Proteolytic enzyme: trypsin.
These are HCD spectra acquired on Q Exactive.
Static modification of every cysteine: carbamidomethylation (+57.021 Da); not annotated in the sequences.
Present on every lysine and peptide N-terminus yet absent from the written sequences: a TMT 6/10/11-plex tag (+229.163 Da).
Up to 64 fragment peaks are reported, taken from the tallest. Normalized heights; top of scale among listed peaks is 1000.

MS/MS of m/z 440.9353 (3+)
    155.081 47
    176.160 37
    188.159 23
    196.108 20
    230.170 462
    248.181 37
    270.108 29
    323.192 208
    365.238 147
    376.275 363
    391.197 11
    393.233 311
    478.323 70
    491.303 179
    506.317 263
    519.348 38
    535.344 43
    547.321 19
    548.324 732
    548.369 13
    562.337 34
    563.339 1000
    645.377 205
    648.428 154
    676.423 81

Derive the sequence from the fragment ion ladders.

The precursor ion at m/z 440.9353 carries charge 3+, so its neutral mass is 1319.784 Da.

The y series is read from the C-terminus and starts from water plus a proton (19.018):
y1 376.275: +357.257 = K(+229.16)
y2 491.303: +115.028 = D
y3 548.324: +57.021 = G
y4 645.377: +97.053 = P
Intact peptide (MH+) less the final y ion: 675.41 = residues left unassigned

b ladder (N-terminus first), start = proton (1.007):
b1 393.233: +392.226 = Y with the terminal +229.16
b2 506.317: +113.084 = L/I
b3 563.339: +57.022 = G
b4 676.423: +113.084 = L/I

With a calculated mass of 1319.785 Da, YLGIPGDK is the matched peptide. Telling L from I takes more than these masses.

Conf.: 99%
Fragment ions: 376.275 [y1+ +K], 491.303 [y2+ +D], 548.324 [y3+ +G], 645.377 [y4+ +P], 323.192 [y4++], 393.233 [b1+ +Y], 506.317 [b2+ +L], 563.339 [b3+ +G], 676.423 [b4+ +I], 365.238 [a1+], 478.323 [a2+], 535.344 [a3+], 648.428 [a4+], 155.081 [internal-PG], 270.108 [internal-PGD], 230.170 [tag ion]